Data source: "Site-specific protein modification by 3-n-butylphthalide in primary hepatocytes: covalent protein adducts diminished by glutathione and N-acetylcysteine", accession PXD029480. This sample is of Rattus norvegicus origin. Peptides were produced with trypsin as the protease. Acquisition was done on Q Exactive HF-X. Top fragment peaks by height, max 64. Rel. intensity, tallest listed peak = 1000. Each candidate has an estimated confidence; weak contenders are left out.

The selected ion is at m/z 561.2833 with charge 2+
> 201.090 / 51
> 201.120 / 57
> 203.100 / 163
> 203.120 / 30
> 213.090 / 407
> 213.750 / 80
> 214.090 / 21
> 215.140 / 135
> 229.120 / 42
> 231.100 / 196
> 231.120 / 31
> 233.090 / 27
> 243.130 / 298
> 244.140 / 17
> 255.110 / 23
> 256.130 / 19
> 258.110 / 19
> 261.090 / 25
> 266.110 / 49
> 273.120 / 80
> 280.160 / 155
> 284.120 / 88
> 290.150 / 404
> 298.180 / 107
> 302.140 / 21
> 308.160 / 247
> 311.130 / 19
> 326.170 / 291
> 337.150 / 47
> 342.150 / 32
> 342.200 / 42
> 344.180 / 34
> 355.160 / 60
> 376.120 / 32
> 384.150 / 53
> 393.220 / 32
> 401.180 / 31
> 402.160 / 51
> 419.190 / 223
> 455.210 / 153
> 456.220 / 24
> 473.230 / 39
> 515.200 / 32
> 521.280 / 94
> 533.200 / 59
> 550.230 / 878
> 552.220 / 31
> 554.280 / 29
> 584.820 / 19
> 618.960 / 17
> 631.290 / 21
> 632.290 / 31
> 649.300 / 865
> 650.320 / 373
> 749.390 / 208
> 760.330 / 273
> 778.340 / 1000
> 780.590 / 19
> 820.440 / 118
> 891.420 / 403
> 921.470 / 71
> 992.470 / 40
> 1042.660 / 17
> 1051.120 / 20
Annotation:
393.220	y3+
521.280	y4+
650.320	y5+
749.390	y6+
820.440	y7+
921.470	y8+
201.090	b2+
302.140	b3+
284.120	b3-H2O+
355.160	b4-H2O+
Match: EATAVEQAFR (80%)
Precursor neutral mass: 1120.552 Da